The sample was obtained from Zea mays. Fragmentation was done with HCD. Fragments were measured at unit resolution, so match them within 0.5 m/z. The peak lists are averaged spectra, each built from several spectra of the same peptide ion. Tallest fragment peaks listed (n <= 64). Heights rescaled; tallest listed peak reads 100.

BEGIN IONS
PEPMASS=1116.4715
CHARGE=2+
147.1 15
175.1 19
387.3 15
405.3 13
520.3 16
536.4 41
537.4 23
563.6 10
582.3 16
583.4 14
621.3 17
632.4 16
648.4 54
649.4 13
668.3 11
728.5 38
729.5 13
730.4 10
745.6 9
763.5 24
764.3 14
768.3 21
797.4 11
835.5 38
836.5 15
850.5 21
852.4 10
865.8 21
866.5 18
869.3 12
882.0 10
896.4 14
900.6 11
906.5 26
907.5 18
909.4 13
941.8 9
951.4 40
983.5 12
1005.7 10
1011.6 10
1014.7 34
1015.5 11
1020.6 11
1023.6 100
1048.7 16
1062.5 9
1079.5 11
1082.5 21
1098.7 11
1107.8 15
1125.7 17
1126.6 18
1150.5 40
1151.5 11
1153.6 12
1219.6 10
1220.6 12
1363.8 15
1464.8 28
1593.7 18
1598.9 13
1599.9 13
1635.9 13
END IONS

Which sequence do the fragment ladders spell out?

Precursor neutral mass is 2230.928 Da (m/z 1116.4715, charge state 2+).

y series, read from the C-terminus, starting from water plus a proton (19.018):
y1 147.1: +128.1 = K/Q
y3 405.3: +258.2 = possibly E + E
y4 520.3: +115.0 = D
y(n) 648.4: +128.1 = perhaps K/Q, or A + G (order unknown)
y(n) 763.5: +115.1 = D
y(n) 850.5: +87.0 = S
y(n) 951.4: +100.9 = T
y(n) 1079.5: +128.1 = K/Q
y(n) 1150.5: +71.0 = A
y(n) 1464.8: +314.3 = perhaps K/Q + W (order unknown)
y(n) 1593.7: +128.9 = E
What is left from the last y ion to MH+: 638.2 = residues not identified by this step

Take a proton (1.007) as the start and read the b series from the N-terminus:
b(n) 768.3: +767.3 = residues not identified by this step
b(n) 869.3: +101.0 = T
b(n) 983.5: +114.2 = N
b(n) 1082.5: +99.0 = V
b(n) 1153.6: +71.1 = A

Sequence with mass gaps: {638.2}ETNVA(K/Q)TSD{128.1}D{258.2}(K/Q).

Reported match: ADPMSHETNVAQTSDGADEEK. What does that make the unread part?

638.2: ADPMSH, 638.248 by calculation
128.1: GA, 128.059 by calculation
258.2: EE, 258.085 by calculation
Calculated mass 2230.928 Da; observed 2230.928 Da.

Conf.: confident, 99%
Identified fragments:
- y1, 147.1
- y3, 405.3
- y4, 520.3
- y6, 648.4
- y7, 763.5
- y8, 850.5
- y9, 951.4
- y10, 1079.5
- y11, 1150.5
- y14, 1464.8
- y15, 1593.7
- y15++, 797.4
- y17++, 909.4
- y19++, 1023.6
- b7, 768.3
- b8, 869.3
- b9, 983.5
- b10, 1082.5
- b11, 1153.6
- y10-NH3, 1062.5
- y17-H2O++, 900.6
- y19-H2O++, 1014.7
- b6-H2O, 621.3
- b8-NH3, 852.4
- a4 or y3-H2O, 387.3
- prec-H2O++, 1107.8
- y6 isotope, 649.4
- y7 isotope, 764.3
- y11 isotope, 1151.5